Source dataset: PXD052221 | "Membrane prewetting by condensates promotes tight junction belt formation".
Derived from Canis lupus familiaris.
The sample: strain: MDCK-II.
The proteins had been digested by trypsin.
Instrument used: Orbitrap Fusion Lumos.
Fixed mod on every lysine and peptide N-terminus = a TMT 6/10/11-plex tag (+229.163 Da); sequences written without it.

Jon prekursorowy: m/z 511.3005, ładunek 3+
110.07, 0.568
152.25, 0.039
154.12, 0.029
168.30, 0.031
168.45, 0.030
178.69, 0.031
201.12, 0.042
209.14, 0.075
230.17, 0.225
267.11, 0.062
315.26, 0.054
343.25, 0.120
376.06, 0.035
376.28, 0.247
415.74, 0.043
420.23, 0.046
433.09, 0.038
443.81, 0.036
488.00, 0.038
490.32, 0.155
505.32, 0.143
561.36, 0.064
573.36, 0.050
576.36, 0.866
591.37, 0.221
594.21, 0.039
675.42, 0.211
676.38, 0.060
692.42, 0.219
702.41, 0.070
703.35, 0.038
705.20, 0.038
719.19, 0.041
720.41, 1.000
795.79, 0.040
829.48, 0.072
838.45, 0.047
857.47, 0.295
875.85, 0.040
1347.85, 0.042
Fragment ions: 376.28: y1 +K, 505.32: y2 +E, 576.36: y3 +A, 675.42: y4 +V, 343.25: b1 +L, 490.32: b2 +F, 591.37: b3 +T, 720.41: b4 +E, 857.47: b5 +H, 573.36: b3-H2O, 702.41: b4-H2O, 420.23: b5-H2O^2, 315.26: a1, 692.42: a4, 829.48: a5, 267.11: internal EH, 110.07: H immonium, 230.17: whole tag
Peptide call: LFTEHVAEK, probability 0.99
Modifications: only the fixed ones | Molecular formula: C65[13C]8H116N14[15N]2O19 | Calculated mass: 1530.8812 Da | Bond coverage: 8 of 8 | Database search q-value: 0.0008 | Neutral mass: 1530.880 Da